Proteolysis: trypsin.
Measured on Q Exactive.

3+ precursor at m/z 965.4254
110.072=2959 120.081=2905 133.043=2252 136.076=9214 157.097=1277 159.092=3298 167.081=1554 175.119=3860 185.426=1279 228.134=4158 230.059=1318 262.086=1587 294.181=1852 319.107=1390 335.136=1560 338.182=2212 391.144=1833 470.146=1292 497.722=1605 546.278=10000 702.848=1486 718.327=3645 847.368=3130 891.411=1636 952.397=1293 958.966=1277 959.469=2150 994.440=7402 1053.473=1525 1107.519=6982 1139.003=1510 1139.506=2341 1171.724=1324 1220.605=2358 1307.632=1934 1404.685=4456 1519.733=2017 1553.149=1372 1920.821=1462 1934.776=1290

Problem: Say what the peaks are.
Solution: immonium H at 110.072 | immonium F at 120.081 | immonium C(cam) at 133.043 | immonium Y at 136.076 | immonium W at 159.092 | y1 at 175.119 | b2 at 228.134 | int. NM[Oxidation] at 262.086 | int. NM[Oxidation]G at 319.107 | int. GNY at 335.136 | y2 at 338.182 | int. M[Oxidation]GW at 391.144 | y8(2+) at 497.722 | y4 at 546.278 | y12(2+) at 702.848 | y6 at 718.327 | y7 at 847.368 | b8 at 952.397 | y8 at 994.440 | y17(2+) at 1053.473 | y9 at 1107.519 | y19(2+) at 1139.003 | y19(2+) iso1 at 1139.506 | y10 at 1220.605 | y11 at 1307.632 | y12 at 1404.685

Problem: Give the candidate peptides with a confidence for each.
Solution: LNM[Oxidation]GWGNYYTC[Carbamidomethyl]NPSLIFEGDHAYR [0.99]